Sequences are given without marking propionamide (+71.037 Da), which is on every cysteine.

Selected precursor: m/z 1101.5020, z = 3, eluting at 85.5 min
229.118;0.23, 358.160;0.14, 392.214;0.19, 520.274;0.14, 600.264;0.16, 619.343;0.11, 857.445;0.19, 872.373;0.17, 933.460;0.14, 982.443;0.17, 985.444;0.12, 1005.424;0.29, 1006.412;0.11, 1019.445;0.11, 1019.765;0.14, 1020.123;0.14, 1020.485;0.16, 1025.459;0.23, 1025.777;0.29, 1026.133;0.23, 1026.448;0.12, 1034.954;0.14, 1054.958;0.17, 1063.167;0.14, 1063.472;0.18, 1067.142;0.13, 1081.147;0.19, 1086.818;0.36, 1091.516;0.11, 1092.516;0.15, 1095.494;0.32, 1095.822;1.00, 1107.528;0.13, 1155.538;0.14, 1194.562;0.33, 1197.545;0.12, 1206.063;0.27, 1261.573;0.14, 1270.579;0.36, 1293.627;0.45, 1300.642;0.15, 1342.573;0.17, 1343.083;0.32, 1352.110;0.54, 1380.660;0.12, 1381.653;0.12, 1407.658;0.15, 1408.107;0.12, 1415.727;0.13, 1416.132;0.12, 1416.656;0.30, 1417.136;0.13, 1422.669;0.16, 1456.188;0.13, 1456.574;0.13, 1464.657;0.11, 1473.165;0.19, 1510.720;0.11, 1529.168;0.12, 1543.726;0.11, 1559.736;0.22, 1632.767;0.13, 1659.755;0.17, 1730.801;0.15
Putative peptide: DIENQYETQITQIEHEVSSSGQEVQSSAK + a potassium ion in place of a proton (+37.956 Da) (site open) [strong, 90%]
Taxon: Homo sapiens | Precursor neutral mass: 3301.484 Da
Peak annotations: 1095.822 -> parent-NH3+++, 1352.110 -> y24++, 1293.627 -> y13, 1270.579 -> y23++, 1194.562 -> y12, 1343.083 -> y24-H2O++, 1095.494 -> parent-H2O+++, 1005.424 -> b16++, 1206.063 -> y22++, 1025.459 -> y27+++, 229.118 -> b2, 1559.736 -> y15, 1473.165 -> y26++, 392.214 -> y4, 982.443 -> y26+++, 1054.958 -> b17++, 1342.573 -> b23++, 600.264 -> b5, 1422.669 -> y14, 1020.485 -> y10, 1155.538 -> y21++, 520.274 -> y5, 933.460 -> y9, 358.160 -> b3, 1261.573 -> y23-H2O++, 1034.954 -> y19++, 1107.528 -> y11, 1416.132 -> y25++, 1026.448 -> y19-NH3++, 1197.545 -> y22-NH3++, 1529.168 -> y27-NH3++, 1091.516 -> y20++, 1464.657 -> y26-NH3++, 619.343 -> y6

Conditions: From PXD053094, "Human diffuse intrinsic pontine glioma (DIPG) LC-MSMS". The biological material was derived from Homo sapiens. The sample: material: anti-Flag immunoprecipitate from whole-cell lysate; extract: Flag affinity pull-down, SDS-PAGE gel bands. Proteolysis: trypsin. The peptide ions were fragmented by HCD; the mass spectrometer was Q Exactive HF.